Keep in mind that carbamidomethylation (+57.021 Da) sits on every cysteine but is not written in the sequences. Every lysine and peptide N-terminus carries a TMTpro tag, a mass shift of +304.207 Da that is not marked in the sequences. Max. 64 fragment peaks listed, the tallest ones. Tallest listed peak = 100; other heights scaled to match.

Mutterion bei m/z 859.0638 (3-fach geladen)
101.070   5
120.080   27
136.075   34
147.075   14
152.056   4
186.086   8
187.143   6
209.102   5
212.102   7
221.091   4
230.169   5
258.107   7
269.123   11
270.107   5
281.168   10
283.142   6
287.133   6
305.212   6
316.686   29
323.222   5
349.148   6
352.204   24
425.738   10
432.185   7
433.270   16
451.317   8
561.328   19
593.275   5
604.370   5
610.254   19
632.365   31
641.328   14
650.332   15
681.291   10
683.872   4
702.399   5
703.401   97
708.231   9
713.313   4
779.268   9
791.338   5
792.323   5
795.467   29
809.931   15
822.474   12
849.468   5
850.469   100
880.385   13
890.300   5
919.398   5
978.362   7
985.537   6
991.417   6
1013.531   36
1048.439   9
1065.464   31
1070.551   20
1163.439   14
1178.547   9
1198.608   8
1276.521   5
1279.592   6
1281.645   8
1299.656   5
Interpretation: QQAAFYGQTLGQAQAHS[Phospho]QEQ
Est. probability: 90%
Modifications: phosphorylation on S17
Formula: C101[13C]7H165N30[15N]2O39P
Calculated mass: 2574.1825 Da
Mass error: -5.0 ppm
Bond coverage: 14 of 19
Precursor neutral mass: 2574.170 Da
Ions assigned:
y1: 147.075
y5: 708.231
y6: 779.268
y8: 978.362
y10: 1163.439
y11: 1276.521
b1: 433.270
b2: 561.328
b3: 632.365
b4: 703.401
b5: 850.469
b6: 1013.531
b7: 1070.551
b8: 1198.608
b9: 1299.656
y2-H2O: 258.107
y5-H3PO4: 610.254
y6-H3PO4: 681.291
y7-NH3: 890.300
y8-H3PO4: 880.385
y10-H3PO4: 1065.464
y11-H3PO4: 1178.547
y12-H3PO4: 1279.592
b9-H2O: 1281.645
a3: 604.370
a5: 822.474
a6: 985.537
internal GQ: 186.086
internal AH: 209.102
internal YG: 221.091
internal GQT-H2O: 269.123
internal GQT: 287.133
internal YGQ: 349.148
immonium Q: 101.070
immonium F: 120.080
immonium Y: 136.075
whole tag: 305.212

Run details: The sample: fraction: 1. The peptides come from proteins digested with trypsin. Fragmentation used: HCD.